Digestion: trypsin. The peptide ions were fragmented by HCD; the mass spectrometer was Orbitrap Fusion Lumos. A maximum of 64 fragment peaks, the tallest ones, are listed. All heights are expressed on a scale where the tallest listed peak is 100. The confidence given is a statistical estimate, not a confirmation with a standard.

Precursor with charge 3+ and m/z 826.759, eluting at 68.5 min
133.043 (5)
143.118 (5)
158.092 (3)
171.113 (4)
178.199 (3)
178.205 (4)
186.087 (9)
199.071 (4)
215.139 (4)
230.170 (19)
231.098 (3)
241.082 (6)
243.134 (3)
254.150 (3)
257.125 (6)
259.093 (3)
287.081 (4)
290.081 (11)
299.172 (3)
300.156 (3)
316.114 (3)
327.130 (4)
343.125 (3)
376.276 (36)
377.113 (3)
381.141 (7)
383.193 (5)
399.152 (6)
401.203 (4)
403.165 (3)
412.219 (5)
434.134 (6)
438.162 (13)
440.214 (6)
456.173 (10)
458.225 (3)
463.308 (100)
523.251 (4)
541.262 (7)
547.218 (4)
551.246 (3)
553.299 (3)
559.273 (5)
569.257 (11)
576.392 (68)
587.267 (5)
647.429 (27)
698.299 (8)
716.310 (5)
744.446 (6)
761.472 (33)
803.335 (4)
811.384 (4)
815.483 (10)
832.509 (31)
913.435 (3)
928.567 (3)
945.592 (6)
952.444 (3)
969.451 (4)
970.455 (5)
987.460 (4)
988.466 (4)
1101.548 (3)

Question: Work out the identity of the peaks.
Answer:
376.276	y1+ +K[+229.1629]
463.308	y2+ +S
576.392	y3+ +L
647.429	y4+ +A
761.472	y5+ +N
832.509	y6+ +A
945.592	y7+ +I
259.093	b2+ +EE
316.114	b3+ +G
587.267	b6+ +TGI
716.310	b7+ +E
987.460	b10+ +LTG
744.446	y5-NH3+
815.483	y6-NH3+
928.567	y7-NH3+
241.082	b2-H2O+
399.152	b4-H2O+
456.173	b5-H2O+
569.257	b6-H2O+
698.299	b7-H2O+
811.384	b8-H2O+
969.451	b10-H2O+
231.098	a2+
559.273	a6+
143.118	GI-CO internal
158.092	AN-CO internal
171.113	GI internal
186.087	AN internal
215.139	LT internal
243.134	IE internal
257.125	ANA internal
290.081	C[+57.0215]E internal
299.172	IAN internal
300.156	GIE internal
377.113	SC[+57.0215]E internal
401.203	TGIE internal
403.165	C[+57.0215]EI internal
434.134	GSC[+57.0215]E internal
133.043	imm. C(cam)
230.170	tag ion
970.455	b10-H2O+ 13C
988.466	b10+ 13C

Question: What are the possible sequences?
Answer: EEGTGIELTGIGSC[+57.0215]EIANALSK[+229.1629] (confidence 99%)

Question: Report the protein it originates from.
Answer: Pregnancy zone protein (Pzp, Q61838), residues 327 to 348.

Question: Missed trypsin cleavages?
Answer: There are none.

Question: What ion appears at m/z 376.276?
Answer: At m/z 376.276 the ion is y1+, which denotes the last residue (K), charge 1+.